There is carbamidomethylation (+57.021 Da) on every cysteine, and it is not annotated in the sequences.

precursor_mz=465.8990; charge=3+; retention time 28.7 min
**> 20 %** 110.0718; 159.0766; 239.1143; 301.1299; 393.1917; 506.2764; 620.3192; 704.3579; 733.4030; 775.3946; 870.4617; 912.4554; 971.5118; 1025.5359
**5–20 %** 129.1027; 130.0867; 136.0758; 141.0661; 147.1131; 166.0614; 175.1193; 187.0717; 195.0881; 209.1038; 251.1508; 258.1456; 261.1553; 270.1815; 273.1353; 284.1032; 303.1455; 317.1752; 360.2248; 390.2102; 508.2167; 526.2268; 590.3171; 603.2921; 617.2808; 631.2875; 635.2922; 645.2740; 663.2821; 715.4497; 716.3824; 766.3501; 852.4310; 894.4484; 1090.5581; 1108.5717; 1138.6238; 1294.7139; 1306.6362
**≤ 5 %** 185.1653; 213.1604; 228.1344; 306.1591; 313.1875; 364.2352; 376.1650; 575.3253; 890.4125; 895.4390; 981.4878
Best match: ADTHTHLNLSMR (prob. 0.99)
PTMs: none
Error: +1.9 ppm
Share of listed intensity explained: 48%
Cleavages seen: 10 of 11
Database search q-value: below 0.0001
Neutral mass: 1394.675 Da
Peak identities: 620.3192 is y5, 110.0718 is imm H, 870.4617 is y7, 733.4030 is y6, 971.5118 is y8, 239.1143 is int(TH), 506.2764 is y4, 393.1917 is y3, 159.0766 is a2, 175.1193 is y1, 1090.5581 is y9-H2O, 603.2921 is y5-NH3, 663.2821 is b6, 635.2922 is a6, 251.1508 is int(HL), 645.2740 is b6-H2O, 1108.5717 is y9, 187.0717 is b2, 1306.6362 is y11-H2O, 508.2167 is b5-H2O, 716.3824 is y6-NH3, 526.2268 is b5, 890.4125 is b8, 306.1591 is y2, 376.1650 is y3-NH3, 228.1344 is int(LN)
Likely interfering peptide: TGVLLHANTEGGVK [z=3] - 147.1131 is y1, 258.1456 is b3, 360.2248 is y4, 590.3171 is y6, 704.3579 is y7, 775.3946 is y8, 912.4554 is y9, 1025.5359 is y10, 1138.6238 is y11, 1294.7139 is y13

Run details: Sample details: organism: Treponema phagedenis; material: cell pellet. Protein digestion was performed with trypsin. Acquired on Q Exactive.